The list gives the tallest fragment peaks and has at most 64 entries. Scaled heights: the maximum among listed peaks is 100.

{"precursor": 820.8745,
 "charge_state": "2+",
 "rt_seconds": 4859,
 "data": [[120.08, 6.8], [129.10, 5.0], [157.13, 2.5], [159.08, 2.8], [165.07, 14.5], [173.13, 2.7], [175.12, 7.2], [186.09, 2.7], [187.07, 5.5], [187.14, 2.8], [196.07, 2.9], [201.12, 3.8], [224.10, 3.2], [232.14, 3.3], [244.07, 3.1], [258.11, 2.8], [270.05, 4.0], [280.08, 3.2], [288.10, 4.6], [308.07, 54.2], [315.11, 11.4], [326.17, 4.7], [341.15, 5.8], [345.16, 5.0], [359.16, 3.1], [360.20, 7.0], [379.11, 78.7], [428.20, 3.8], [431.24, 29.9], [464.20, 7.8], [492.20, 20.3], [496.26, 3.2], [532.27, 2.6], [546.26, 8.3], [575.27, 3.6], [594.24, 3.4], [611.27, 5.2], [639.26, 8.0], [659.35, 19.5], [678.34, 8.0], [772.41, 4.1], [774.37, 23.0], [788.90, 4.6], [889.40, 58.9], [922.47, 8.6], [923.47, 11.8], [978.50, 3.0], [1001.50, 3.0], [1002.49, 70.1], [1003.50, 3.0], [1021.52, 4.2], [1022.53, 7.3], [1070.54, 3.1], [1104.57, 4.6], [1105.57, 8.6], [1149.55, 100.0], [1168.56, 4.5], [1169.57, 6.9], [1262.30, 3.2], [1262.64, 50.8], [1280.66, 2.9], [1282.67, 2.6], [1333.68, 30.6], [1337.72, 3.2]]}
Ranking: {"M(+15.99)C(+57.02)ALFIN(+0.98)DLDAGAGR": "99%"}
Mods: oxidation on M1, carbamidomethylation on C2 and deamidation on N7
Molecular formula: C68H109N19O24S2
Calculated monoisotopic mass: 1639.7334 Da
Precursor mass error: +0.6 ppm
Intensity explained: 79%
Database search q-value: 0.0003
Fragment matches: imm F (120.08) | int DA-CO (159.08) | y1 (175.12) | int GAG (186.09) | int DA (187.07) | y2 (232.14) | b2-CH4SO (244.07) | a2 (280.08) | b2 (308.07) | b3-CH4SO (315.11) | int C(+57.02)AL (345.16) | y4 (360.20) | b3 (379.11) | b4-CH4SO (428.20) | y5 (431.24) | a4 (464.20) | b4 (492.20) | y6 (546.26) | b5-CH4SO (575.27) | a5 (611.27) | b5 (639.26) | y7 (659.35) | y8 (774.37) | y9 (889.40) | y10 (1002.49) | y11 (1149.55) | y12 (1262.64) | y13 (1333.68)

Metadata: The origin of the sample is Lathyrus oleraceus. Sample details: material: chloroplast membrane fraction; extract: sucrose gradient membrane fraction, in-gel tryptic digest. Proteins were subjected to digestion with trypsin. Acquired on Orbitrap Eclipse.